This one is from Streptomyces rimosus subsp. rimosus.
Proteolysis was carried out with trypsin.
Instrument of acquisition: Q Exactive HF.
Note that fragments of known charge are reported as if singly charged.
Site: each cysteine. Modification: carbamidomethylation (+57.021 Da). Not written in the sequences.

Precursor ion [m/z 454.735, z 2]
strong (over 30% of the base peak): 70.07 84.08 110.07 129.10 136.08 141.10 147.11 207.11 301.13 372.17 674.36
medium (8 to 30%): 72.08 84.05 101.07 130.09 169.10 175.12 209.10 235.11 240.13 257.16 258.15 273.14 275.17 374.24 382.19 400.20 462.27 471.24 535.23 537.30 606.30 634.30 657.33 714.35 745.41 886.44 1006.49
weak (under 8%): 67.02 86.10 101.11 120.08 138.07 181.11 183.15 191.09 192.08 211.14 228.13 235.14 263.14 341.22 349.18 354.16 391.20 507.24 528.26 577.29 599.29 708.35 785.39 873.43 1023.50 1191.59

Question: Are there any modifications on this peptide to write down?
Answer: No modifications to list.

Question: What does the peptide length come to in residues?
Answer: The peptide is 7 residues long.

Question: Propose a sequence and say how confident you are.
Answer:
#1 YAHYVQK, 99%

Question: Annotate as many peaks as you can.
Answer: 72.08 [imm(V)], 84.05 [imm(Q-NH3)], 84.08 [imm(K-NH3)], 101.07 [imm(Q)], 101.11 [imm(K)], 110.07 [imm(H)], 129.10 [y1-H2O], 130.09 [y1-NH3], 136.08 [imm(Y)], 147.11 [y1], 181.11 [int. AH-CO], 207.11 [a2], 209.10 [int. AH], 228.13 [int. VQ], 235.11 [b2], 235.14 [int. YV-CO], 257.16 [y2-H2O], 258.15 [y2-NH3], 263.14 [int. YV], 273.14 [int. HY-CO], 275.17 [y2], 301.13 [int. HY], 354.16 [b3-H2O], 372.17 [b3], 374.24 [y3], 391.20 [int. YVQ], 400.20 [int. HYV], 471.24 [int. AHYV], 507.24 [a4], 528.26 [int. HYVQ], 535.23 [b4], 537.30 [y4], 606.30 [a5], 634.30 [b5], 657.33 [y5-NH3], 674.36 [y5], 745.41 [y6]

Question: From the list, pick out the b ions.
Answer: b2, b3, b4 and b5.

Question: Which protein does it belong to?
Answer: DUF3039 domain-containing protein (SRIMR7_25500, A0ABY3ZAN3), residues 32 to 38.